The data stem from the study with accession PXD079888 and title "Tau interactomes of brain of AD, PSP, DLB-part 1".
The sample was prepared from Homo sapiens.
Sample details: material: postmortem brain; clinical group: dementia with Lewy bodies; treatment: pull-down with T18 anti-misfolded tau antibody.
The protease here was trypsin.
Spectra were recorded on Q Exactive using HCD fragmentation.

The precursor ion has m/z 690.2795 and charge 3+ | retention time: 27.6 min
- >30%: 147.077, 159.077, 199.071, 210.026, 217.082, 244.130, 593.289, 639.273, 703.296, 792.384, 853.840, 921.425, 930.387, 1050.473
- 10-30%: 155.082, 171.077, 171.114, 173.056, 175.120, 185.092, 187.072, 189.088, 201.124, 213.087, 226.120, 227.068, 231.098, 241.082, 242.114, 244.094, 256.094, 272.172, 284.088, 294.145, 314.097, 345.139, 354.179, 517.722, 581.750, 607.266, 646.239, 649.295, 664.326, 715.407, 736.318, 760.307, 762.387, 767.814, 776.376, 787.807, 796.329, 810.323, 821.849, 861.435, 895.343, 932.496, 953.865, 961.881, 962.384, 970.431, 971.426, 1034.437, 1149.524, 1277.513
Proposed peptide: KDQGGYTM[Oxidation]HQDQEGDTDAG (almost certain)
Modifications: oxidation on M8; Formula: C81H121N25O37S; Bond coverage: 10 of 18; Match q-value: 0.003; Measured neutral mass: 2067.817 Da; Order taken from the database: K1-D2, Q3-Y6, T7-H9, T16-D17, A18-G19
Peak identities:
- 147.08: y2
- 703.30: b12²⁺
- 639.27: b11²⁺
- 853.84: b15²⁺
- 244.13: b2
- 244.09: y3-H2O
- 1277.51: b11
- 962.38: b17²⁺ 13C
- 649.30: b6
- 767.81: b13²⁺
- 1034.44: b9
- 226.12: b2-H2O
- 961.88: b17²⁺
- 796.33: b14²⁺
- 581.75: b10²⁺
- 345.14: y4-H2O
- 787.81: b14-NH3²⁺
- 646.24: y7-H2O
- 517.72: b9²⁺
- 354.18: b3-H2O